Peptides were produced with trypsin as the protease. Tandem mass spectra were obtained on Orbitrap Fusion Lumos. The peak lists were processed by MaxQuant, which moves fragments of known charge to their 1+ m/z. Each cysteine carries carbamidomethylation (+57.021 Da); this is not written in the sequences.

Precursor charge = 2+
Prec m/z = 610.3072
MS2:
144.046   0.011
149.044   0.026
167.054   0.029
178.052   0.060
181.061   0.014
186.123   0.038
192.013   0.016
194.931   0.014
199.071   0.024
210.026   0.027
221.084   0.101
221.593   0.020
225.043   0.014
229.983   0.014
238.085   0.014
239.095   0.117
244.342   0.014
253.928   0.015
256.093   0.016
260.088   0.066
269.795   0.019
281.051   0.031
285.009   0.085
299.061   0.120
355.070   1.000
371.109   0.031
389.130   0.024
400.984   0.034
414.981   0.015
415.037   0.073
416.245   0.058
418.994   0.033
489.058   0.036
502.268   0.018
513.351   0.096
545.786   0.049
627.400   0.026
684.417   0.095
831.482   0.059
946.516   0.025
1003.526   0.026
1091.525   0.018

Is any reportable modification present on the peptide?
Yes, this peptide carries acetylation on the N-terminus.

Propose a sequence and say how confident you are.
{"(+42.01)-SSGDFGNPLRK": "secure"}

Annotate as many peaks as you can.
199.071	b2-H2O
256.093	b3-H2O
389.130	b4
416.245	y7^2+
502.268	y9^2+
513.351	y4
545.786	y10^2+
627.400	y5
684.417	y6
831.482	y7
946.516	y8
1003.526	y9

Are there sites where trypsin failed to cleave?
Yes, 1: after R10.

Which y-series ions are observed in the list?
y4, y5, y6, y7, y8, y9 and y10.

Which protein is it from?
Ras-related protein Rab6 (Rab6, O18334), residues 2 to 12.

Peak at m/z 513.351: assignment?
The ion at m/z 513.351 is y4, corresponding to the last 4 residues (PLRK), charge 1+.